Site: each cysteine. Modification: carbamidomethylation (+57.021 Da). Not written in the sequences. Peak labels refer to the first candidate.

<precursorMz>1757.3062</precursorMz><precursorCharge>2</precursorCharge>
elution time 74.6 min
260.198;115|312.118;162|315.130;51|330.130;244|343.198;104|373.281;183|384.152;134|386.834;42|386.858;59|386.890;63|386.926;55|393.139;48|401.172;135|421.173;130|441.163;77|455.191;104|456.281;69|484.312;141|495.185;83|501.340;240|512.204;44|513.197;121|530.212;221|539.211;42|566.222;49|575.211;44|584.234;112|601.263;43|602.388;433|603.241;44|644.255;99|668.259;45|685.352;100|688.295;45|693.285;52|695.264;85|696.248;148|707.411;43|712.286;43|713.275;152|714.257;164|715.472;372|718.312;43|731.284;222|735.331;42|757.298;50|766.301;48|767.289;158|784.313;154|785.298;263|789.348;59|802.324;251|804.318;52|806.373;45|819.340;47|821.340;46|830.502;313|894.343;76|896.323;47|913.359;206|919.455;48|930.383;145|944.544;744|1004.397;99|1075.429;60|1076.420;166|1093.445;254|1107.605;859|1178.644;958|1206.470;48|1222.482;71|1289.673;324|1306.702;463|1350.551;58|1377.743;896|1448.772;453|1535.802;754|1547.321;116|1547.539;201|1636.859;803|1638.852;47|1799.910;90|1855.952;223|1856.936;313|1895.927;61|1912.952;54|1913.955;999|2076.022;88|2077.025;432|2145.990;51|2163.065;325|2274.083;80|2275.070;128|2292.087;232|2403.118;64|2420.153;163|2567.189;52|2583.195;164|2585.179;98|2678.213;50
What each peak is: {"y2 +IK": 260.198, "y3 +I": 373.281, "y4 +Q": 501.340, "y5 +T": 602.388, "y6 +L": 715.472, "y7 +D": 830.502, "y8 +N": 944.544, "y9 +Y": 1107.605, "y10 +A": 1178.644, "y11 +Q": 1306.702, "y12 +A": 1377.743, "y13 +A": 1448.772, "y14 +S": 1535.802, "y15 +T": 1636.859, "y16 +Y": 1799.910, "y17 +G": 1856.936, "y18 +G": 1913.955, "y19 +Y": 2077.025, "b3 +AEE": 330.130, "b4 +A": 401.172, "b5 +E": 530.212, "b6 +N": 644.255, "b7 +S": 731.284, "b8 +A": 802.324, "b9 +Q": 930.383, "b10 +Y": 1093.445, "b11 +E": 1222.482, "b12 +Q": 1350.551, "y4-NH3": 484.312, "y11-NH3": 1289.673, "y21-H2O": 2274.083, "y21-NH3": 2275.070, "y23-NH3": 2567.189, "b3-H2O": 312.118, "b5-H2O": 512.204, "b7-H2O": 713.275, "b7-NH3": 714.257, "b8-H2O": 784.313, "b8-NH3": 785.298, "b9-NH3": 913.359, "b10-H2O": 1075.429, "b10-NH3": 1076.420, "int(AEN)": 315.130, "int(LTQ)": 343.198, "int(YND)": 393.139, "int(QYE)": 421.173, "int(LTQI)": 456.281}
Candidate sequences: {"AEEAENSAQYEQSYGGYTSAAQAYNDLTQIIK": "secure, 99%"}
Mods: none
Formula: C151H225N39O58
Theoretical neutral mass: 3512.5856 Da
Mass error: +3.5 ppm
Share of listed intensity explained: 75%
Measured neutral mass: 3512.598 Da
Residues whose order the peaks leave open: A1-E3, I31-K32

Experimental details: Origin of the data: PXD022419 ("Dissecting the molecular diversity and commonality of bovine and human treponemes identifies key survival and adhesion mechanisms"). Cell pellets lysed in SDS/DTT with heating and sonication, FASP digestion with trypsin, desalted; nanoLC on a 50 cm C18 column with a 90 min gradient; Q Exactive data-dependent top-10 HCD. Sample details: organism: Treponema phagedenis; material: cell pellet. Protein cleavage by trypsin. For these measurements the instrument was Q Exactive.